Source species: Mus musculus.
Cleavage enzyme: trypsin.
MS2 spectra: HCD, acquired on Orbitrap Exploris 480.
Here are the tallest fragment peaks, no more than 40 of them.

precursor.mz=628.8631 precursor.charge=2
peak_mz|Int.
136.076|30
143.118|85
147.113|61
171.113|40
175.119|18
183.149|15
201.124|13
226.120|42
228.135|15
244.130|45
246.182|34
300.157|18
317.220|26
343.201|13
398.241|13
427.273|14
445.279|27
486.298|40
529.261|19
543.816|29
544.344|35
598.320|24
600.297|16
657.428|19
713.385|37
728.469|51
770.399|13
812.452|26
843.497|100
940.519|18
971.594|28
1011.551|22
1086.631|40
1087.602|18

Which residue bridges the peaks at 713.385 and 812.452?
Observed 99.067, residue mass 99.068, matched to valine (V).

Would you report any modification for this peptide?
Negative.

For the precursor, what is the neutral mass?
Using (m/z − 1.00728) × 2, the mass is 1255.712 Da.

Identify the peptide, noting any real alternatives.
GIDKDAIVQAVK - secure, 99%

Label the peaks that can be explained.
143.12 = a2 | 147.11 = y1 | 171.11 = b2 | 228.14 = int VQ | 244.13 = int DK | 246.18 = y2 | 300.16 = int DAI | 317.22 = y3 | 398.24 = int VQAV | 445.28 = y4 | 486.30 = y9++ | 529.26 = b5 | 543.82 = y10++ | 544.34 = y5 | 600.30 = b6 | 657.43 = y6 | 713.39 = b7 | 728.47 = y7 | 812.45 = b8 | 843.50 = y8 | 940.52 = b9 | 971.59 = y9 | 1011.55 = b10 | 1086.63 = y10

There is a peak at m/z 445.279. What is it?
The annotation at m/z 445.279 is y4, which stands for the last 4 residues (QAVK), charge 1+.

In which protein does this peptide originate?
Transketolase (Tkt, P40142), residues 606 to 617.

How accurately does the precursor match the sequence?
Since the calculated m/z is 628.8641, the error works out to -1.6 ppm.